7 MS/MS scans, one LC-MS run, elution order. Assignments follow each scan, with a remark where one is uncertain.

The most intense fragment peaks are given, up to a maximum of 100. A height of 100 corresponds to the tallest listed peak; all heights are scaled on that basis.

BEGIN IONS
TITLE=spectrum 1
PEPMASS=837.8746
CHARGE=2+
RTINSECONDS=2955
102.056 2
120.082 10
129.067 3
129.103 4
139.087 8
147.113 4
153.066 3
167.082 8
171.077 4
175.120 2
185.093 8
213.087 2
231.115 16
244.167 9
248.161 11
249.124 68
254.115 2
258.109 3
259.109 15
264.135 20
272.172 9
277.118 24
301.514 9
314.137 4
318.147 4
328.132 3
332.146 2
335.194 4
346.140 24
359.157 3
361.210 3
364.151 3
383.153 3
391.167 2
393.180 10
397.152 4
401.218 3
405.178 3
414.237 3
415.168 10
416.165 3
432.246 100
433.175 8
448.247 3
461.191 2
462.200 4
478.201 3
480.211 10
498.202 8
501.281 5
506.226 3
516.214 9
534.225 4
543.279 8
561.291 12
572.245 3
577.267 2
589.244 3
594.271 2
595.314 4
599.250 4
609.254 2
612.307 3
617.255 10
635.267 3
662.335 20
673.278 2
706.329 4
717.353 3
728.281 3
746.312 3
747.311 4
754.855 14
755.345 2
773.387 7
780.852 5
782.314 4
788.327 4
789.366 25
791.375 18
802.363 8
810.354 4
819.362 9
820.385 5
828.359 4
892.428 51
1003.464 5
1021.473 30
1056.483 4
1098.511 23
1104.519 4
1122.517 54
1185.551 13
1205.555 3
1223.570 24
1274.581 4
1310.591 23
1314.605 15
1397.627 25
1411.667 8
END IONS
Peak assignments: a1 = 102.06 | imm(F) = 120.08 | y1-H2O = 129.10 | y1 = 147.11 | PS-H2O internal = 167.08 | PS internal = 185.09 | y2 = 248.16 | a2 = 249.12 | b2-H2O = 259.11 | b2 = 277.12 | EPS internal = 314.14 | TTE internal = 332.15 | y3 = 335.19 | b3-H2O = 346.14 | b3 = 364.15 | y4-H2O = 414.24 | y4 = 432.25 | b4-H2O = 433.18 | TETE internal = 461.19 | b5-H2O = 534.23 | y5-H2O = 543.28 | y5 = 561.29 | b6-H2O = 635.27 | y6 = 662.34 | b7 = 782.31 | y7 = 791.38 | precursor-H2O 2+ = 828.36 | y8 = 892.43 | y9-H2O = 1003.46 | y9 = 1021.47 | y10-H2O = 1104.52 | y10 = 1122.52 | y11-H2O = 1205.56 | y11 = 1223.57 | y12 = 1310.59 | y13 = 1397.63
Call: EFSSTTETETEPSTK with an M+1 precursor
Chance of being right: 0.99
Also possible: none found
Molecular formula: C69H108N16O32

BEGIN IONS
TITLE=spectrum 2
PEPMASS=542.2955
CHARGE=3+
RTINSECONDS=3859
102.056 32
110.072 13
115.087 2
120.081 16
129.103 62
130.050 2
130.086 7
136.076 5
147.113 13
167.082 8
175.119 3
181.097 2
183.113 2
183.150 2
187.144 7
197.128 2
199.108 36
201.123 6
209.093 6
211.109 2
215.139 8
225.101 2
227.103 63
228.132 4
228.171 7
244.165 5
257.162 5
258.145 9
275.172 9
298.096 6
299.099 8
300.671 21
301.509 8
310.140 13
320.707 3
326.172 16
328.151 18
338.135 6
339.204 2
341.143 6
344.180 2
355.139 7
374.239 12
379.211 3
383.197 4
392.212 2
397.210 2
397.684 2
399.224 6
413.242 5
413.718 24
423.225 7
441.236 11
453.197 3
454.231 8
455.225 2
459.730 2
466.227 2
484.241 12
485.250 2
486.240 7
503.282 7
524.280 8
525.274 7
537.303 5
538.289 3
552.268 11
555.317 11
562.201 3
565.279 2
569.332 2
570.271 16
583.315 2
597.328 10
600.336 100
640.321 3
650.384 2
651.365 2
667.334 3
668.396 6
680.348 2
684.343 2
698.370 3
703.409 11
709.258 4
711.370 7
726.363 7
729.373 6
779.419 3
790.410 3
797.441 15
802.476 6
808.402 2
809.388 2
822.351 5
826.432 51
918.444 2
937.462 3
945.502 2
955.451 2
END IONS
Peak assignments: imm(E) = 102.06 | y1-H2O = 129.10 | y1-NH3 = 130.09 | y1 = 147.11 | b2 = 228.17 | y2-H2O = 257.16 | y2-NH3 = 258.15 | y2 = 275.17 | y5 2+ = 300.67 | PET-H2O internal = 310.14 | PEV internal = 326.17 | PET internal = 328.15 | ETI internal = 344.18 | y3 = 374.24 | b7 2+ = 399.22 | y7 2+ = 413.72 | PETI internal = 441.24 | EPEP internal = 453.20 | PEVQ internal = 454.23 | y4 = 503.28 | b5-H2O = 537.30 | b5-NH3 = 538.29 | PEPEV internal = 552.27 | b5 = 555.32 | y5-NH3 = 583.32 | y5 = 600.34 | b6-H2O = 650.38 | b6-NH3 = 651.37 | PETIEP internal = 667.33 | b6 = 668.40 | y6-H2O = 711.37 | y6 = 729.37 | b7 = 797.44 | y7 = 826.43 | y8-H2O = 937.46
Call: VKPETIEPEPEVQK with an M+2 precursor
Chance of being right: 0.99
Also possible: none found
Molecular formula: C72H119N17O25

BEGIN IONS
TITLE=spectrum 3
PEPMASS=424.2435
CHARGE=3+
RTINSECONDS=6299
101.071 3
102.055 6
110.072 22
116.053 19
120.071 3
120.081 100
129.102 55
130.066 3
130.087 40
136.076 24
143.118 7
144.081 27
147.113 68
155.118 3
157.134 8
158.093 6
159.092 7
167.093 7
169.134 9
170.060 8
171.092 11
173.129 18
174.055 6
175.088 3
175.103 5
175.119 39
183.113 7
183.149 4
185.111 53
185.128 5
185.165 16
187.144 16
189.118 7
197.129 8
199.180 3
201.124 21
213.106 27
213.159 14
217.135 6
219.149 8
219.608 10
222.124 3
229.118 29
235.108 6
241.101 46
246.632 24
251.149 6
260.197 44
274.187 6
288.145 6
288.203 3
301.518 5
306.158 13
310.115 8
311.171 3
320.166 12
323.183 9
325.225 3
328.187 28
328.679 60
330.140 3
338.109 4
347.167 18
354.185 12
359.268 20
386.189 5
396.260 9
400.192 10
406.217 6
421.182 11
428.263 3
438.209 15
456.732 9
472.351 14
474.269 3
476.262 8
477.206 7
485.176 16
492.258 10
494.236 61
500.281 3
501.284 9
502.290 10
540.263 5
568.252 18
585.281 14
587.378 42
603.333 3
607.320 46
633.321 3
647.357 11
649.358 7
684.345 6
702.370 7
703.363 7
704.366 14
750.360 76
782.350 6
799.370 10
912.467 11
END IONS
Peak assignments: imm(H) = 110.07 | imm(F) = 120.08 | y1-H2O = 129.10 | y1-NH3 = 130.09 | y1 = 147.11 | b3 2+ = 219.61 | y2 = 260.20 | b2-NH3 = 306.16 | b2 = 323.18 | VDL internal = 328.19 | y3 = 359.27 | b6 2+ = 400.19 | b3-NH3 = 421.18 | b3 = 438.21 | b7 2+ = 456.73 | y4 = 472.35 | b4-NH3 = 568.25 | b4 = 585.28 | y5 = 587.38 | b5 = 684.35 | b6-NH3 = 782.35 | b6 = 799.37 | b7 = 912.47
Call: KH(+57.02)DFVDLVIK
Chance of being right: 0.35
Also possible: K(+57.02)HDFVDLVIK - 0.25; (+57.02)-KHDFVDLVIK - 0.10
Same sequence; the site is what is uncertain.

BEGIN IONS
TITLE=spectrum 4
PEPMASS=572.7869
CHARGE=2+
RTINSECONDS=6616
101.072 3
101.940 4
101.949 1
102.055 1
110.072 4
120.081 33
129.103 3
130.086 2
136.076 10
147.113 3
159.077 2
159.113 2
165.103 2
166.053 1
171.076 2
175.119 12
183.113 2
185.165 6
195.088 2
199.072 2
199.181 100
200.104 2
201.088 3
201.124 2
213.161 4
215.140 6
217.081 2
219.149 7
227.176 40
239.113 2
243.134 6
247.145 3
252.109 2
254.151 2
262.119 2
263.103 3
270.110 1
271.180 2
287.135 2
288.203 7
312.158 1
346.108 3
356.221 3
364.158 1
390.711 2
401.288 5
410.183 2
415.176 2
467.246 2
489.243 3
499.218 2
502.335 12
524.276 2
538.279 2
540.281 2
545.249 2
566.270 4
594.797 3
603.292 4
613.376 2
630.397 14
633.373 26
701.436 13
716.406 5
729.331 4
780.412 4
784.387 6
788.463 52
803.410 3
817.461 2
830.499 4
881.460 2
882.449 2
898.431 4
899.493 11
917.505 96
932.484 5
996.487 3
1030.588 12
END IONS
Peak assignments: imm(F) = 120.08 | y1 = 175.12 | b2 = 263.10 | y2-NH3 = 271.18 | y2 = 288.20 | b3 = 364.16 | y6 2+ = 390.71 | precursor-CH4SO 2+ = 540.28 | y5 = 633.37 | y6 = 780.41 | y7-CH4SO = 817.46 | y7 = 881.46 | y8-CH4SO = 932.48 | y8 = 996.49
Call: FDTM(+15.99)PFTLR with an M+1 precursor
Chance of being right: 0.55
Also possible: none found

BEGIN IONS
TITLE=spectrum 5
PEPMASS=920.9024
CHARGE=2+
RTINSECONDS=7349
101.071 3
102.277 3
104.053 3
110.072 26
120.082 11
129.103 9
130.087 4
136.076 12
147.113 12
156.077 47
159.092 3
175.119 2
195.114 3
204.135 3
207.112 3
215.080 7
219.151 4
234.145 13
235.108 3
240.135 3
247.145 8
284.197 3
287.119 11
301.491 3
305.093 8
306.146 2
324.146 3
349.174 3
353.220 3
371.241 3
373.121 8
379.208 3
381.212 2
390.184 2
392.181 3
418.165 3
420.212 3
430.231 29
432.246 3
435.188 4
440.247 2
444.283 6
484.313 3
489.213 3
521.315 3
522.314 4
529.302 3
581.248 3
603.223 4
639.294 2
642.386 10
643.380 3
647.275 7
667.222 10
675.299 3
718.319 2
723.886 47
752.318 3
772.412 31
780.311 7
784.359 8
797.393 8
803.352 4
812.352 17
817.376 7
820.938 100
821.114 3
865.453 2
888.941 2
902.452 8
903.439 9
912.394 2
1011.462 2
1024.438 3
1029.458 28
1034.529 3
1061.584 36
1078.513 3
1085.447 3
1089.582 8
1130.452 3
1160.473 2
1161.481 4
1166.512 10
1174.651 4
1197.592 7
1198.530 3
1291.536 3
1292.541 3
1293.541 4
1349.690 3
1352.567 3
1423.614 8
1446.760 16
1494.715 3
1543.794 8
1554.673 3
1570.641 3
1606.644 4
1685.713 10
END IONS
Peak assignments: imm(Q) = 101.07 | imm(M) = 104.05 | imm(H) = 110.07 | imm(F) = 120.08 | y1-H2O = 129.10 | y1-NH3 = 130.09 | y1 = 147.11 | imm(W) = 159.09 | a2 = 207.11 | y2 = 234.15 | b2 = 235.11 | b3 = 306.15 | y3 = 349.17 | y4 = 420.21 | b4 = 435.19 | y6-NH3 = 718.32 | y9 = 1160.47 | y9 isotope = 1161.48 | y10 = 1291.54 | y10 isotope = 1292.54 | y10 2nd isotope = 1293.54
Call: SFAELMHQC(+57.02)WEADSK with an M+2 precursor
Chance of being right: 0.60
Also possible: SFAELMHQ(+0.98)C(+57.02)WEADSK with an M+1 precursor - 0.10
The extra dalton could be deamidation or an isotope peak.

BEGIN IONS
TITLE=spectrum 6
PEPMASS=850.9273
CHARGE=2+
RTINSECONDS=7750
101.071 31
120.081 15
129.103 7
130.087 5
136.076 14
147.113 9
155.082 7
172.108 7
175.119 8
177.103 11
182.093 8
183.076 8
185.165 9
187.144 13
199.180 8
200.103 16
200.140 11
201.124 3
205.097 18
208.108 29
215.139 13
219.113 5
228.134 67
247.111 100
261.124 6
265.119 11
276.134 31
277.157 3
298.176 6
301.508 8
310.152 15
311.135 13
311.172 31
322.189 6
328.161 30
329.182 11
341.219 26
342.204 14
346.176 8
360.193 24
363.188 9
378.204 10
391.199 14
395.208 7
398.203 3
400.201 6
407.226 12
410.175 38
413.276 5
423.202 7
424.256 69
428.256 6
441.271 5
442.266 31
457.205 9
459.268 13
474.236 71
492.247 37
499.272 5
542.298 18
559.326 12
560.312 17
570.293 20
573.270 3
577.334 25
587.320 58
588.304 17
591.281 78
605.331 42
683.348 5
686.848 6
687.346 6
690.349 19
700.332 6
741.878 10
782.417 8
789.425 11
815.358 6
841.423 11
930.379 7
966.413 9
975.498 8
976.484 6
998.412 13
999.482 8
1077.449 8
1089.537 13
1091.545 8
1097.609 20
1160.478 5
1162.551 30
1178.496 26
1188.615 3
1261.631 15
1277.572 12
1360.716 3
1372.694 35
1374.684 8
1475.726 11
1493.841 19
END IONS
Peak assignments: a1 = 101.07 | y1-H2O = 129.10 | y1-NH3 = 130.09 | y1 = 147.11 | a2 = 172.11 | b2-H2O = 182.09 | b2-NH3 = 183.08 | b2 = 200.10 | b3-H2O = 310.15 | b3-NH3 = 311.14 | b3 = 328.16 | y3 = 363.19 | y7 2+ = 395.21 | PSVN internal = 398.20 | VNW internal = 400.20 | y5-H2O = 573.27 | y5 = 591.28 | PSVNWV internal = 683.35 | y12 2+ = 686.85 | y12 2+ isotope = 687.35 | y6 = 690.35 | y13-H2O 2+ = 741.88 | y7 = 789.43 | precursor-H2O 2+ = 841.42 | y8 = 975.50 | y9 = 1089.54 | y10 = 1188.62 | y12 = 1372.69
Call: QAQPSVNWVVPMSEK with an M+1 precursor
Chance of being right: 0.98
Also possible: none found
Molecular formula: C75H118N20O23S

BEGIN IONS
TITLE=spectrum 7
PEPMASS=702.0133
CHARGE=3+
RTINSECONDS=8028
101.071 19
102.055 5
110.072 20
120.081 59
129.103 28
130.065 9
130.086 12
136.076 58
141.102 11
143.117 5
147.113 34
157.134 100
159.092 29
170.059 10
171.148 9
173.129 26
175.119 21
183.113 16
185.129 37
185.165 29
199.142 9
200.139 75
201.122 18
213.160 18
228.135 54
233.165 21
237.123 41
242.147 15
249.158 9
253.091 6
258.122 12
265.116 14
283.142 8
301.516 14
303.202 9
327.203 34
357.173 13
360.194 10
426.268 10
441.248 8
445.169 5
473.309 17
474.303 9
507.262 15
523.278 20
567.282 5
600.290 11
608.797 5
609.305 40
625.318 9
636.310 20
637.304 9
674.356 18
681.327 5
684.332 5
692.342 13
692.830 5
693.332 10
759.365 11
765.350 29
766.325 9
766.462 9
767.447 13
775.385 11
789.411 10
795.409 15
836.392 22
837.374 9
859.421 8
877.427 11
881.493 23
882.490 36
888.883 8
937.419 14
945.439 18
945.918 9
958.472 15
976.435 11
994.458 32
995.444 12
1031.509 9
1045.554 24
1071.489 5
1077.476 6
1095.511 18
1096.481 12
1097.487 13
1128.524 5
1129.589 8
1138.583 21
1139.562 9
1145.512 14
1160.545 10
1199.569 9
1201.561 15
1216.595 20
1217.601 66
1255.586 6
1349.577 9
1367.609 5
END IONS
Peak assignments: imm(Q) = 101.07 | imm(E) = 102.06 | imm(F) = 120.08 | imm(Y) = 136.08 | y1 = 175.12 | a2 = 200.14 | b2 = 228.14 | b3 = 327.20 | y3 = 360.19 | b4 = 426.27 | y4 = 507.26 | y5 = 636.31 | y6 = 765.35 | y7 = 836.39 | y8 = 937.42 | y9-H2O = 976.44 | y9 = 994.46 | y10-H2O = 1077.48 | y10 = 1095.51 | y13 = 1367.61
Call: NIVVFYGSQTGTAEEFANR with an M+1 precursor
Chance of being right: 0.99
Also possible: none found
Molecular formula: C93H139N25O31

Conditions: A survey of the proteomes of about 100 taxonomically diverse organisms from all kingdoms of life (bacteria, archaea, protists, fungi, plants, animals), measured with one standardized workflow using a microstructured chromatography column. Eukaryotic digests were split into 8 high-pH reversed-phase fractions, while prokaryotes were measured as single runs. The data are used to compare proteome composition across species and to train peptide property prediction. Recorded for this sample: organism: Gallus gallus; fraction: high-pH fraction 7. Cleavage enzyme: trypsin. Precursors were fragmented using HCD; instrument: Q Exactive.